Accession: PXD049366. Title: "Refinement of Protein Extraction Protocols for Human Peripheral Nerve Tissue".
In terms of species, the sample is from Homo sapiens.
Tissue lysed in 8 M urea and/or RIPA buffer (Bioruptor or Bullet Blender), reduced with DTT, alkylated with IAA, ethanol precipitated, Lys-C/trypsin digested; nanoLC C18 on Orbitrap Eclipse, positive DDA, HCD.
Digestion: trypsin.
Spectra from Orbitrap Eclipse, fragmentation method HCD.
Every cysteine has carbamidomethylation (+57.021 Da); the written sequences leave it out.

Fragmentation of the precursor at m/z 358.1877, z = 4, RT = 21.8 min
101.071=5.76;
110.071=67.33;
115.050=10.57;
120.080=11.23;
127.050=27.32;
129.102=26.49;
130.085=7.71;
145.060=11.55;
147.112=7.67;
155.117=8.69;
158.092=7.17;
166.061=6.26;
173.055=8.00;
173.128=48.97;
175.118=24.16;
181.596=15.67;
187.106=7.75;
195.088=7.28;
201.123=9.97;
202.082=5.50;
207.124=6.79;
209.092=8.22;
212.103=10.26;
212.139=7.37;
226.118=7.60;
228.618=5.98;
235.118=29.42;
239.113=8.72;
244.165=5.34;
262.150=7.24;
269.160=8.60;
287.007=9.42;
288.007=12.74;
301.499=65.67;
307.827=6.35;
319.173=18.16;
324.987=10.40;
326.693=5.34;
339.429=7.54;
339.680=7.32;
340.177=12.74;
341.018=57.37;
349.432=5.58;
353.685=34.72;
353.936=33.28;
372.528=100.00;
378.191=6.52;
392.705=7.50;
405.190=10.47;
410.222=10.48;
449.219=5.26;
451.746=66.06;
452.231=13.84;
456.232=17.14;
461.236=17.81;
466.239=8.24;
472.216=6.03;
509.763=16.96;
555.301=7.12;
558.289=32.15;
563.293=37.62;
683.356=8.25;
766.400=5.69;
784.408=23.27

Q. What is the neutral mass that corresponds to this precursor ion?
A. The expression (m/z − 1.00728) × 4 evaluates to 1428.722 Da.

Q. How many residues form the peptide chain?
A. Its length is 14 residues.

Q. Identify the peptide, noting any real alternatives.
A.
#1 GGSLPPHTQVHGSR, near certain, 99%

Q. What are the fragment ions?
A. y10+++ (372.528), immonium H (110.071), internal-SL-CO (173.128), internal-PHTQV (563.293), precursor-H2O++++ (353.685), precursor-NH3++++ (353.936), y10++ (558.289), internal-PH (235.118), internal-GS-H2O (127.050), y1+ (175.118), y7+ (784.408), y3+ (319.173), y8++ (461.236), y4+ (456.232), y9++ (509.763), y8-H2O++ (452.231), y9+++ (340.177), internal-GS (145.060), b2+ (115.050), y11+++ (410.222), internal-SL (201.123), internal-HT (239.113), y6+ (683.356), internal-HTQV (466.239), y7++ (392.705), internal-HG (195.088), y2+ (262.150), y1-NH3+ (158.092), y5+ (555.301), internal-PH-CO (207.124), y8+++ (307.827), y4++ (228.618), immonium Q (101.071), y7-H2O+ (766.400), b3+ (202.082)

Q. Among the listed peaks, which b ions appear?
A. b2 and b3.

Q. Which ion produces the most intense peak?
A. mz=372.528; ion=y10+++; description=the last 10 residues (PPHTQVHGSR), charge 3+